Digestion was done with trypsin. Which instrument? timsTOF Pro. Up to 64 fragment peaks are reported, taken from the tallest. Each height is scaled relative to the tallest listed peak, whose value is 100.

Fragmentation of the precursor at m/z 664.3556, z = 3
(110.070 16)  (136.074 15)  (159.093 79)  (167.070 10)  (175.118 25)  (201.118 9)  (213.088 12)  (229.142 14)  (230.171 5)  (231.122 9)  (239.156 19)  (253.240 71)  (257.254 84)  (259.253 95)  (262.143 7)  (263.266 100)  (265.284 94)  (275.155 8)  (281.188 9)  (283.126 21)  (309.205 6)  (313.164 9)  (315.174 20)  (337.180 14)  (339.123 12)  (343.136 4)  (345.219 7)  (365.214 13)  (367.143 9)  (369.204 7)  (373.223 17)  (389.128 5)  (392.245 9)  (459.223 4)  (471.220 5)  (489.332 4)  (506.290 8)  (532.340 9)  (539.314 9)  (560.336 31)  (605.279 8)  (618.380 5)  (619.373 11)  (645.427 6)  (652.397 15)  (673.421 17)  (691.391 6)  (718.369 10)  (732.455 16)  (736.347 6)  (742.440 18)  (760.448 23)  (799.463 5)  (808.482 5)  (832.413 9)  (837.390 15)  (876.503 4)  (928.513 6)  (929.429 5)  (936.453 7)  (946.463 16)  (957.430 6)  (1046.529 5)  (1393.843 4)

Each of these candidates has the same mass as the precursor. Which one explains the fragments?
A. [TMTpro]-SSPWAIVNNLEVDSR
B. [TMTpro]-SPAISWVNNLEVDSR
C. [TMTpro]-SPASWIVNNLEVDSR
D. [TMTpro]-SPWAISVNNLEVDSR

B. Per candidate, the matched b and y ions number 6 for A, 9 for B, 7 for C and 6 for D.

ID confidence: 0.99
Identified fragments: {"y1 +R": 175.12, "y5": 605.28, "y6 +L": 718.37, "y7 +N": 832.41, "y8 +N": 946.46, "b1 +[TMTpro]-S": 392.25, "b3 +PA": 560.34, "b4 +I": 673.42, "b5 +S": 760.45, "y4-NH3": 459.22, "y8-NH3": 929.43, "b5-H2O": 742.44, "b6-H2O": 928.51, "a3": 532.34, "a4": 645.43, "internal NNLE": 471.22, "immonium W": 159.09}
Probably co-isolated: [TMTpro]-NSLLPDIVTC[Carbamidomethyl]VQSSR, charge 3, m/z 665.03; its peaks: b2 506.29, b3 619.37, b4 732.46, y7 837.39, y8 936.45